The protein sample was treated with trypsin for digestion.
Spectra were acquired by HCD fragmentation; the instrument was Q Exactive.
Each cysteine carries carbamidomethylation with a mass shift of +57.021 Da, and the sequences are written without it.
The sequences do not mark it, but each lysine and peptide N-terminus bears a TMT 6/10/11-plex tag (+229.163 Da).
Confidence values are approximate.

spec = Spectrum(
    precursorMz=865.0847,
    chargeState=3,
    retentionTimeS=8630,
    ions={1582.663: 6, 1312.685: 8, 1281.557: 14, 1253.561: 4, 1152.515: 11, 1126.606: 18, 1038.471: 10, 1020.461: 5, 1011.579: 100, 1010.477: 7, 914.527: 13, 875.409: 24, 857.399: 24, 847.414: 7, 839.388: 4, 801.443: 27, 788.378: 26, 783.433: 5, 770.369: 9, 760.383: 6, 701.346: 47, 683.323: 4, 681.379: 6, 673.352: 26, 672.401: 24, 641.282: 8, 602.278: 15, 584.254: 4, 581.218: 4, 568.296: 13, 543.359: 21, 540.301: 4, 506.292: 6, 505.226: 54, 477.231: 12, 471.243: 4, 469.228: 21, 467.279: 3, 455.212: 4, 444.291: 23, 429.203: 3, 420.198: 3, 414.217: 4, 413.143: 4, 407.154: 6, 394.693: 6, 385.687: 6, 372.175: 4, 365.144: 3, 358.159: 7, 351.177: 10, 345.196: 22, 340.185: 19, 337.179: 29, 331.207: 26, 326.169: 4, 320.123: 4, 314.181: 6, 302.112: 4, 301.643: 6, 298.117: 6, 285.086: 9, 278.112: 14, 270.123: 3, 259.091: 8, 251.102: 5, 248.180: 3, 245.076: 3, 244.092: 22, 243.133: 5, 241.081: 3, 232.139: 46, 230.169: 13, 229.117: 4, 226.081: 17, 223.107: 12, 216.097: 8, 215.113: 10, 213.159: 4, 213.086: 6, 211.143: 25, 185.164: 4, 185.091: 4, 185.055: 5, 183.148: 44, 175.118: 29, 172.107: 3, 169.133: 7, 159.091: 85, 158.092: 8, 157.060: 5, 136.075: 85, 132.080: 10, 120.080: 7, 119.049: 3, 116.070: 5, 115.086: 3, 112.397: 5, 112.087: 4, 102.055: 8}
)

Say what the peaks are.
mz,ion
175.12,y1
232.14,y2
331.21,y3
444.29,y4
543.36,y5
672.40,y6
801.44,y7
914.53,y8
1011.58,y9
506.29,y9^2
1126.61,y10
1312.69,y11
345.20,b1
505.23,b2
602.28,b3
701.35,b4
788.38,b5
875.41,b6
1038.47,b7
1152.52,b8
1281.56,b9
1582.66,b11
158.09,y1-17
215.11,y2-17
314.18,y3-17
783.43,y7-18
770.37,b5-18
857.40,b6-18
1020.46,b7-18
477.23,a2
673.35,a4
760.38,a5
847.41,a6
1010.48,a7
1253.56,a9
183.15,int PL-28
185.09,int DP-28
185.16,int VI-28
211.14,int PL
213.09,int DP
213.16,int VI
216.10,int NE-28
223.11,int SY-28
226.08,int NE-18
229.12,int EV
241.08,int EE-18
243.13,int LE
244.09,int NE
251.10,int SY
259.09,int EE
278.11,int YN
302.11,int WD
326.17,int DPL
340.19,int PLE
358.16,int EEV
365.14,int SYN
372.18,int LEE
407.15,int YNE
455.21,int DPLE
469.23,int PLEE
471.24,int LEEV
568.30,int PLEEV
681.38,int PLEEVI
102.06,imm E
112.09,imm R-17
136.08,imm Y
159.09,imm W
230.17,tag ion

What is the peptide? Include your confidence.
#1 DCPVSSYNEWDPLEEVIVGR (0.99)

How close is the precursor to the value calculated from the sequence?
With a calculated m/z of 865.0862, the error comes to -1.8 ppm.

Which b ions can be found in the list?
b1, b2, b3, b4, b5, b6, b7, b8, b9 and b11.

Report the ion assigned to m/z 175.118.
That's y1 at m/z 175.118, in other words the last residue (R), charge 1+.